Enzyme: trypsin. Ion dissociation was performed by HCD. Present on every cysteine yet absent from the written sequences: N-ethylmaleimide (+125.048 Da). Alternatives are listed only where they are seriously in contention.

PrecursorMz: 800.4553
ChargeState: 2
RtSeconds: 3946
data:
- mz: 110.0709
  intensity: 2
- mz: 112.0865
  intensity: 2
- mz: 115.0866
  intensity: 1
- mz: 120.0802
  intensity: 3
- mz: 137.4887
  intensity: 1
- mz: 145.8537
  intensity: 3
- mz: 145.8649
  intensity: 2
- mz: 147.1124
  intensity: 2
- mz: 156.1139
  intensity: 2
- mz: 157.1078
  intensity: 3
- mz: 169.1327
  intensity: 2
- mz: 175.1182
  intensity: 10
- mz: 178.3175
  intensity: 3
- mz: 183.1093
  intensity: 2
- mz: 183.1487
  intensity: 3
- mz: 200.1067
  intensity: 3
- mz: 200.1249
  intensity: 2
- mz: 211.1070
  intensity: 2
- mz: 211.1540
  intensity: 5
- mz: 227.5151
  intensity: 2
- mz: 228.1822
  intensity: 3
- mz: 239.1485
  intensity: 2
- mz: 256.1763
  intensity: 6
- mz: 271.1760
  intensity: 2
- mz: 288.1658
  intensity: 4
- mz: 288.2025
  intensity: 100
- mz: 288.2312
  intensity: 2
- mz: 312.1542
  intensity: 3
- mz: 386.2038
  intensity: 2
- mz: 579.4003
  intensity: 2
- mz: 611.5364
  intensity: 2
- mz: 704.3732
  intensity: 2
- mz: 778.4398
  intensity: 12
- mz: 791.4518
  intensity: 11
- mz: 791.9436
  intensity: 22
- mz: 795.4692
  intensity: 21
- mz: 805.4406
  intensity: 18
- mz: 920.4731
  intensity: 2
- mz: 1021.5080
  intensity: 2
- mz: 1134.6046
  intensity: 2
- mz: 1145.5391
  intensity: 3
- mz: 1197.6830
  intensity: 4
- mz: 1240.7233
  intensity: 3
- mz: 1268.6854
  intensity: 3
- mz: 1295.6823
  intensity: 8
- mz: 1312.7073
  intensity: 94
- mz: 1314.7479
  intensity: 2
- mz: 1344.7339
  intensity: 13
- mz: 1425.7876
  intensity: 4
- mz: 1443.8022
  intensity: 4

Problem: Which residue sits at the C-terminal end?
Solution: Arginine, R.

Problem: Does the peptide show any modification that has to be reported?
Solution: Modifications to report: none.

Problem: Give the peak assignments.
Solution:
* 175.1182 = y1 +R
* 288.2025 = y2 +L
* 805.4406 = y7
* 920.4731 = y8 +D
* 1021.5080 = y9 +T
* 1134.6046 = y10 +L
* 1344.7339 = y12 +PL
* 1443.8022 = y13 +V
* 256.1763 = b2 +RV
* 579.4003 = b5 +PLL
* 795.4692 = b7 +TD
* 1197.6830 = b11
* 1312.7073 = b12 +D
* 1425.7876 = b13 +L
* 157.1078 = y1-H2O
* 271.1760 = y2-NH3
* 386.2038 = y3-NH3
* 239.1485 = b2-NH3
* 778.4398 = b7-NH3
* 1295.6823 = b12-NH3
* 228.1822 = a2
* 791.4518 = precursor-H2O(2+)
* 791.9436 = precursor-NH3(2+)
* 112.0865 = R-NH3 immonium

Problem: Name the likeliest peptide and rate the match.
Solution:
1. RVPLLTDTSTLDLR: 99%

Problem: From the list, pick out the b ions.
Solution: b2, b5, b7, b11, b12 and b13.